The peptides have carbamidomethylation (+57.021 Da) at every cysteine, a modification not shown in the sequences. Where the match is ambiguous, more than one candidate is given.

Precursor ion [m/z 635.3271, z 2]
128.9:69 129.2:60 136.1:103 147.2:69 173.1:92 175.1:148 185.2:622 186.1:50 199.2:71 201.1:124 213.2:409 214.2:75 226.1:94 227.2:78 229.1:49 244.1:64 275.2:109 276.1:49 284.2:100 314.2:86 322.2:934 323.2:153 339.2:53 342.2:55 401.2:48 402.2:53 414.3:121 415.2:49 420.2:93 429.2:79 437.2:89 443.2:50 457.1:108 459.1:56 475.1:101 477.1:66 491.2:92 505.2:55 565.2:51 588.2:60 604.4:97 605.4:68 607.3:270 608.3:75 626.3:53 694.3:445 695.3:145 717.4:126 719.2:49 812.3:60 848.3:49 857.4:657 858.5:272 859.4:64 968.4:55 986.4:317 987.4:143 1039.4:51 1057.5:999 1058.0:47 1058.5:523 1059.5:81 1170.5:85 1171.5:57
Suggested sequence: VLAEYSGIDFR
Match confidence: 99%
Mods: none
Elemental formula: C58H88N14O18
Theoretical neutral mass: 1268.6401 Da
Share of listed intensity explained: 64%
Measured neutral mass: 1268.640 Da
Residues the ladder does not order: G7-I8
Matched peaks:
mz,ion
175.1,y1
322.2,y2
437.2,y3
607.3,y5
694.3,y6
857.4,y7
429.2,y7++
986.4,y8
1057.5,y9
1170.5,y10
213.2,b2
284.2,b3
968.4,y8-H2O
1039.4,y9-H2O
185.2,a2
420.2,y3-NH3 or y7-H2O++
626.3,precursor-H2O++
136.1,Imm-Y
608.3,y5 isotope
695.3,y6 isotope
858.5,y7 isotope
987.4,y8 isotope
1171.5,y10 isotope

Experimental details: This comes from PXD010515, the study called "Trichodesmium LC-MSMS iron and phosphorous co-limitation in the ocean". Species: Trichodesmium erythraeum IMS101. Sample conditions: strain: IMS101. Digestion of the proteins employed trypsin. Spectrometer: Orbitrap Fusion. MS2 resolution: low (0.5 m/z tolerance).